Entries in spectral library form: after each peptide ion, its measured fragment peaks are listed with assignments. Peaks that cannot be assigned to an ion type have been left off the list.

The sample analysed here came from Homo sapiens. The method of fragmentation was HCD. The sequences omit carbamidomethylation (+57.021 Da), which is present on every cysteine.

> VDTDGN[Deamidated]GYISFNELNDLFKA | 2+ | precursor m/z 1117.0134
<pre>
[120.080,20] "immonium F"
[136.076,47] "immonium Y"
[187.107,36] "a2"
[201.123,33] "y2-NH3"
[215.103,87] "b2"
[218.150,70] "y2"
[274.102,23] "internal TDG"
[298.139,12] "b3-H2O"
[332.109,14] "internal DTD"
[343.160,48] "internal LND"
[345.104,31] "internal DGN[Deamidated]G"
[349.150,21] "internal SFN"
[357.177,23] "internal NEL"
[365.218,39] "y3"
[389.130,26] "internal DTDG"
[413.164,18] "b4-H2O"
[431.177,24] "b4"
[456.246,13] "internal LNDL"
[478.195,29] "internal SFNE"
[478.303,24] "y4"
[490.230,25] "internal NDLF"
[593.330,23] "y5"
[642.239,24] "b7-H2O"
[660.249,19] "b7"
[707.370,44] "y6"
[795.320,30] "a8"
[805.307,26] "b8-H2O"
[820.461,37] "y7"
[823.314,23] "b8"
[949.505,27] "y8"
[1063.552,21] "y9"
[1210.613,46] "y10"
[1279.634,34] "y11-H2O"
[1297.641,100] "y11"
[1392.718,27] "y12-H2O"
[1410.726,63] "y12"
[1573.811,24] "y13"
[1630.827,18] "y14"
</pre>
Assignment confidence: very likely, 90%

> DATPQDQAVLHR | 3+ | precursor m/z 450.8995
<pre>
[110.072,9] "immonium H"
[112.088,1] "immonium R-NH3"
[145.098,2] "internal AT-CO"
[155.082,2] "internal AT-H2O"
[157.109,2] "y1-H2O"
[158.093,3] "y1-NH3"
[159.078,67] "a2"
[171.114,3] "internal AV"
[173.093,4] "internal AT"
[175.120,54] "y1"
[187.073,39] "b2"
[198.125,7] "internal PQ-CO"
[213.138,3] "y3++"
[226.120,28] "internal PQ"
[244.095,9] "internal QD"
[251.151,10] "internal LH"
[260.128,2] "a3"
[270.111,5] "b3-H2O"
[288.121,15] "b3"
[294.171,3] "y2-H2O"
[295.153,6] "y2-NH3"
[299.174,2] "internal QAV"
[312.180,45] "y2"
[315.132,3] "internal DQA"
[341.148,26] "internal PQD"
[353.708,1] "y6-NH3++"
[408.239,3] "y3-NH3"
[425.265,100] "y3"
[469.208,10] "internal PQDQ"
[474.759,3] "y8-H2O++"
[495.226,3] "b5-H2O"
[524.334,46] "y4"
[532.290,9] "y9++"
[540.244,9] "internal PQDQA"
[595.370,41] "y5"
[610.248,3] "b6-H2O"
[639.318,2] "internal PQDQAV"
[706.404,15] "y6-NH3"
[723.430,35] "y6"
[738.309,5] "b7-H2O"
[809.349,6] "b8-H2O"
[838.459,45] "y7"
[966.523,14] "y8"
</pre>
Assignment confidence: near certain, 99%

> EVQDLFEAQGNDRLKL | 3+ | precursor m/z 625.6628
<pre>
[120.082,79] "immonium F"
[200.104,5] "internal AQ"
[201.125,100] "a2"
[211.109,65] "b2-H2O"
[228.136,13] "internal VQ"
[229.120,19] "b2"
[233.167,27] "internal LF-CO"
[244.095,66] "internal QD"
[249.125,32] "internal FE-CO"
[260.199,30] "y2"
[261.162,13] "internal LF"
[277.120,53] "internal FE"
[339.168,81] "b3-H2O"
[348.159,18] "internal FEA"
[357.179,19] "b3"
[373.283,7] "y3"
[454.196,87] "b4-H2O"
[507.793,16] "y9++"
[529.386,53] "y4"
[572.318,4] "y10++"
[644.413,4] "y5"
[645.849,14] "y11++"
[702.390,8] "y12++"
[758.459,7] "y6"
[759.903,7] "y13++"
[815.481,73] "y7"
[926.522,19] "y8-NH3"
[943.539,17] "y8"
[1014.581,44] "y9"
[1143.621,20] "y10"
</pre>
Assignment confidence: near certain, 99%